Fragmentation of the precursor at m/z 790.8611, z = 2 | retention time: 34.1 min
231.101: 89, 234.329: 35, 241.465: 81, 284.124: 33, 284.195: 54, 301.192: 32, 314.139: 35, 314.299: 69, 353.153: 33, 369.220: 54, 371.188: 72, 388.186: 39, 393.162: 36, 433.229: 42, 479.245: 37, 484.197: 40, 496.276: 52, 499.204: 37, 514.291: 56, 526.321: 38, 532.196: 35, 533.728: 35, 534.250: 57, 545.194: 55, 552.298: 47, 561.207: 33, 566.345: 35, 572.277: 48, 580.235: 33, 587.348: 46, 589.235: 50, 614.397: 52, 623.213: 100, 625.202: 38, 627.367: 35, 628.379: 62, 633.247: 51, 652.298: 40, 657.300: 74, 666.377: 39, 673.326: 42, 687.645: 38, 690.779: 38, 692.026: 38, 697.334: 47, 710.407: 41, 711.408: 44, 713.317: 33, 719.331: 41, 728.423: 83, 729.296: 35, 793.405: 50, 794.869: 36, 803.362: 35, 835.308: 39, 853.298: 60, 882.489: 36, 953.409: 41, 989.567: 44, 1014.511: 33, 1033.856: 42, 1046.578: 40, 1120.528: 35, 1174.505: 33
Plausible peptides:
1. LVETALTPDSC(+57.02)YPD (0.90)
Mods: carbamidomethylation on C11; Formula: C68H105N15O26S; Error: +0.0 ppm; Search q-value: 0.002; Order taken from the database: L1-A5, P8-Y12, P13-D14
What each peak is: 231.10 = y2; 853.30 = y7; 514.29 = b5; 627.37 = b6; 728.42 = b7; 623.21 = y5-H2O; 835.31 = y7-H2O; 496.28 = b5-H2O; 710.41 = b7-H2O

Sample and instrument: Sample: Ovis aries. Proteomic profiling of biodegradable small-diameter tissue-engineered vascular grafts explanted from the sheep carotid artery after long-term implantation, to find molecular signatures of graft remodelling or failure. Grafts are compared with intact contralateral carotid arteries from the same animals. For digestion, trypsin was used. These spectra were measured on timsTOF Pro.